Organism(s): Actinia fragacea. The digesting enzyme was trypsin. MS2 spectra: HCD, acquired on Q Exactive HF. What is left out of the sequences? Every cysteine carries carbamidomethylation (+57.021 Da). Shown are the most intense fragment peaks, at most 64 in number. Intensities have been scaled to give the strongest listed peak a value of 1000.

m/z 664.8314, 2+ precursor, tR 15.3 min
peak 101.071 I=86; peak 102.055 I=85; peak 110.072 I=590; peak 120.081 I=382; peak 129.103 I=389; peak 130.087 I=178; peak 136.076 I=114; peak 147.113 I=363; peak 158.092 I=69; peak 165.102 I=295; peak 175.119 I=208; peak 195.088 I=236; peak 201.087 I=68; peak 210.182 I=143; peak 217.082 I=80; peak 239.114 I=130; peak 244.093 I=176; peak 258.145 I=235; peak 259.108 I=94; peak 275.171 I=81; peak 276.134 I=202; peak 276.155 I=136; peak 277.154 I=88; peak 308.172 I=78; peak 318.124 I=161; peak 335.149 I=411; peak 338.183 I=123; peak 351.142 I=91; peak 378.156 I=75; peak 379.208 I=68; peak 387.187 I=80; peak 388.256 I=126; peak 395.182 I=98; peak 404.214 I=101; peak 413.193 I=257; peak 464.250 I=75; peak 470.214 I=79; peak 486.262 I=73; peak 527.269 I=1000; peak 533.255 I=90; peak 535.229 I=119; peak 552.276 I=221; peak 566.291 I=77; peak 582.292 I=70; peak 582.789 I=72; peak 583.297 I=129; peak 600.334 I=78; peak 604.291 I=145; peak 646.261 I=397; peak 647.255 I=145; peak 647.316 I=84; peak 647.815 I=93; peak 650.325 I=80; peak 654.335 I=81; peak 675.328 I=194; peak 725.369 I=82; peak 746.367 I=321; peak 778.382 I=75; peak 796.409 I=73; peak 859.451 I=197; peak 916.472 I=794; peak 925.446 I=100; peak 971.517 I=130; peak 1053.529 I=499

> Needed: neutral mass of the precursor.
1327.648 Da, which is the difference m/z − 1.00728 multiplied by 2.

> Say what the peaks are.
147.113: y(1)
276.155: y(2)
404.214: y(3)
533.255: y(4)
604.291: y(5)
675.328: y(6)
746.367: y(7)
859.451: y(8)
916.472: y(9)
276.134: b(2)
413.193: b(3)
470.214: b(4)
583.297: b(5)
654.335: b(6)
725.369: b(7)
796.409: b(8)
925.446: b(9)
129.103: y(1)-H2O
130.087: y(1)-NH3
258.145: y(2)-H2O
387.187: y(3)-NH3
582.292: y(11)-H2O²⁺
582.789: y(11)-NH3²⁺
259.108: b(2)-NH3
395.182: b(3)-H2O
195.088: int(HG)
201.087: int(AE)
308.172: int(HGL)
379.208: int(HGLA)
101.071: Imm-Q
102.055: Imm-E
110.072: Imm-H
120.081: Imm-F

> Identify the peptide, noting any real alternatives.
1. FQHGLAAAEQEK | 90%

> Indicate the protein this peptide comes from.
Rootletin-like isoform X1 (LOC116290534, A0A6P8HCS5, Actinia tenebrosa), residues 1909 to 1920.